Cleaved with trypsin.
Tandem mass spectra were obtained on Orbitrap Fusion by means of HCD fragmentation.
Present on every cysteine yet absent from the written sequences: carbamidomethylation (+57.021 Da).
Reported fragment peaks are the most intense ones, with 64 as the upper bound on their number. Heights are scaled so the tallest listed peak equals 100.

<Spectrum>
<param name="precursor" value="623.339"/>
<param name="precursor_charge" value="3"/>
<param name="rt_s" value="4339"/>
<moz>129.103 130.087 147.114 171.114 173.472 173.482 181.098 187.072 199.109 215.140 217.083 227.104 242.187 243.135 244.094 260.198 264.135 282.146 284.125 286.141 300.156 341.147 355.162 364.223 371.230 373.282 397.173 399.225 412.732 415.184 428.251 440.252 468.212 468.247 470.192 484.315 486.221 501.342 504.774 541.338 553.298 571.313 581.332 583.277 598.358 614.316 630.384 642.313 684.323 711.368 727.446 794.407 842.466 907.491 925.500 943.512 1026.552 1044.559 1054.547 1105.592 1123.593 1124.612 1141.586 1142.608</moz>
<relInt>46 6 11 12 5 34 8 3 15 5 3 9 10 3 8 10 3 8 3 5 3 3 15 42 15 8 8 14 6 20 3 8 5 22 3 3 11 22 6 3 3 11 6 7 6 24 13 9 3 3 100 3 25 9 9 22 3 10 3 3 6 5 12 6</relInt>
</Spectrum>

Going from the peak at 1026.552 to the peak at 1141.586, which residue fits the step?
Delta = 115.034; match: aspartate (D) (residue mass 115.027).

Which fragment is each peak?
129.103	y1-H2O
364.223	y7(2+)
842.466	y8
943.512	y9
468.247	internal PEGAI
501.342	y5
415.184	internal PTTD
355.162	internal PEGA
199.109	internal PT
371.230	b3
630.384	y6
171.114	internal LG
1141.586	b11
571.313	y11(2+)
147.114	y1
242.187	b2
1044.559	y10
260.198	y2
227.104	internal EP
925.500	b9
907.491	b9-H2O
373.282	y3
181.098	internal PT-H2O
282.146	internal ELG-H2O
244.094	internal GGE
581.332	b6-NH3
130.087	y1-NH3
504.774	b10-H2O(2+)
412.732	b8(2+)
598.358	b6
215.140	internal EL-CO
484.315	b4
341.147	internal GGEP
1026.552	b10
217.083	internal TD
541.338	b5
243.135	internal EL
284.125	internal GEP
300.156	internal ELG
187.072	internal GE
428.251	internal KELG

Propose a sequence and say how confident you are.
IKELGGEPTTDPEGAIIK (confidence 99%)

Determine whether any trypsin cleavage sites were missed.
Missed cleavages: 1; C-terminal to K2.

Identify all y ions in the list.
y1, y2, y3, y5, y6, y7, y8, y9, y10 and y11.

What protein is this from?
Bacterioferritin (bfr, Q72C87), residues 69 to 86.